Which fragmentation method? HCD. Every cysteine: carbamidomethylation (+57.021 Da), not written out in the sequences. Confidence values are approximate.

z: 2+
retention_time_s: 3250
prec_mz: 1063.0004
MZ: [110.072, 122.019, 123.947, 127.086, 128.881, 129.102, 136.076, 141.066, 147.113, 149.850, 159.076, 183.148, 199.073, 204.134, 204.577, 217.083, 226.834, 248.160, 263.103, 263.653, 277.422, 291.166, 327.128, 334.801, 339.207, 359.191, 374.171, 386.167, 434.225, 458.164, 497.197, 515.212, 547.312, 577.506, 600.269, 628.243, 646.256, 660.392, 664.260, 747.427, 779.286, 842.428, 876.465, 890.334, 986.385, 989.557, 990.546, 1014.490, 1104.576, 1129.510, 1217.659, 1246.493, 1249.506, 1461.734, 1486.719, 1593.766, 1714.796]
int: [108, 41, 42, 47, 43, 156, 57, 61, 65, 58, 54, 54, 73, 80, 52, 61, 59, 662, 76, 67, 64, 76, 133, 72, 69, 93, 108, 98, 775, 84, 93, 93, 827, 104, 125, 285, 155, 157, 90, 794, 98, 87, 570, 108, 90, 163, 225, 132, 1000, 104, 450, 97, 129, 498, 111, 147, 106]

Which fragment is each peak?
147.113 y1 +K, 248.160 y2 +T, 434.225 y4 +GE, 547.312 y5 +L, 660.392 y6 +I, 747.427 y7 +S, 876.465 y8 +E, 989.557 y9 +L, 1104.576 y10 +D, 1217.659 y11 +I, 1461.734 y13 +DE, 159.076 b2 +AS, 664.260 b7, 779.286 b8 +D, 129.102 y1-H2O, 359.191 y3-H2O, 141.066 b2-H2O, 327.128 b4-H2O, 515.212 b6-H2O, 646.256 b7-H2O, 199.073 int(SE-H2O), 217.083 int(SE)

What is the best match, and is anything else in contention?
ASEGSTMDEIDLESILGETK, 99%

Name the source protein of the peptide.
Chromodomain-helicase-DNA-binding protein 1-like (CHD1L, Q86WJ1), residues 527 to 546.

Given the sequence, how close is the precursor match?
Expected m/z 1062.9963; deviation +3.9 ppm.

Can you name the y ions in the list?
y1, y2, y4, y5, y6, y7, y8, y9, y10, y11 and y13.

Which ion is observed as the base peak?
mz=1104.576; ion=y10; description=the last 10 residues (DLESILGETK), charge 1+